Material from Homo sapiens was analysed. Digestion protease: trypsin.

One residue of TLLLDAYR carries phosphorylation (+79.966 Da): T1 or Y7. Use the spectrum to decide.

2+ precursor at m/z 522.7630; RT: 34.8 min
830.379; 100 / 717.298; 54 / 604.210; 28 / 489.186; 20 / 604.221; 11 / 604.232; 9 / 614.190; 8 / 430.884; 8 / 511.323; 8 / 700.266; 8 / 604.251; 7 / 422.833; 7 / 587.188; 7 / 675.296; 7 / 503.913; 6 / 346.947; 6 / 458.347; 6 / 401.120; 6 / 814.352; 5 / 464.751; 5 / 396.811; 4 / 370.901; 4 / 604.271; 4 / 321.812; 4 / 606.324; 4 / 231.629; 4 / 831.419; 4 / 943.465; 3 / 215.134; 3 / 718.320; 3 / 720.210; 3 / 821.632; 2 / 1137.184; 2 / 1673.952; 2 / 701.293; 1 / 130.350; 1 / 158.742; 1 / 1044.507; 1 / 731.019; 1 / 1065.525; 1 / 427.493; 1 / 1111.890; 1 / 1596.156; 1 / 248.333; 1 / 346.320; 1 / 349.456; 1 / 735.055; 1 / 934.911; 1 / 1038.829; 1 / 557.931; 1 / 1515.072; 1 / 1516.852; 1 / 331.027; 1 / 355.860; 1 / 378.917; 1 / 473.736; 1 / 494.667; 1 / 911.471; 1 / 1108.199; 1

The modified site is Y7, giving TLLLDAY(+79.97)R. The observation of y4 at 604.210, y5 at 717.298 and y6 at 830.379 is consistent with Y7 and inconsistent with T1.

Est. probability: 0.99
Interpreted peaks: 401.120 [y2-NH3], 489.186 [y3], 587.188 [y4-NH3], 604.210 [y4], 700.266 [y5-NH3], 717.298 [y5], 830.379 [y6], 943.465 [y7], 1044.507 [prec]